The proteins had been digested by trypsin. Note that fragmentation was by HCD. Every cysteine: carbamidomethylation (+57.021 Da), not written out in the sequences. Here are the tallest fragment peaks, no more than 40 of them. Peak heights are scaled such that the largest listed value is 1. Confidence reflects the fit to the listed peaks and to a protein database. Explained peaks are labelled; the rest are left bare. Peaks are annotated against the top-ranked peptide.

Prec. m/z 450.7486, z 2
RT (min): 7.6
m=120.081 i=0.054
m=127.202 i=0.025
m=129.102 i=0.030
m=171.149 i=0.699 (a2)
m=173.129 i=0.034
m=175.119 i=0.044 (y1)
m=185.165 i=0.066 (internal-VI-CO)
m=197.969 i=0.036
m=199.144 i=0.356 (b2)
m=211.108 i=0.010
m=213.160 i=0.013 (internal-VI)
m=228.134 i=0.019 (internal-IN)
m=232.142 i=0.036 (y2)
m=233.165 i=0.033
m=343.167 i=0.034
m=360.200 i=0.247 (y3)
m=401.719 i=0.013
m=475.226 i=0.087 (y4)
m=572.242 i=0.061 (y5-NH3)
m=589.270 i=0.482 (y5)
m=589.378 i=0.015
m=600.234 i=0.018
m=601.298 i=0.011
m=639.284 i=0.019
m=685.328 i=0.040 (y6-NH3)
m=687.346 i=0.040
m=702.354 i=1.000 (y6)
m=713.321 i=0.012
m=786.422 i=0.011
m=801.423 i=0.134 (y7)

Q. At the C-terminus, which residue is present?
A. It is arginine (R).

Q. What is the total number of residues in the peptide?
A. 8 residues long.

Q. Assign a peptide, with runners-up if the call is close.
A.
* VVINDQGR (prob. 99%)

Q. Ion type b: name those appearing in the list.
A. b2.

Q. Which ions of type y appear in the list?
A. y1, y2, y3, y4, y5, y6 and y7.

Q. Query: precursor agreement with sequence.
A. That is an error of +0.2 ppm, since the calculated m/z is 450.7485.

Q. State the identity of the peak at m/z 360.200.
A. The annotation at m/z 360.200 is y3, which stands for the last 3 residues (QGR), charge 1+.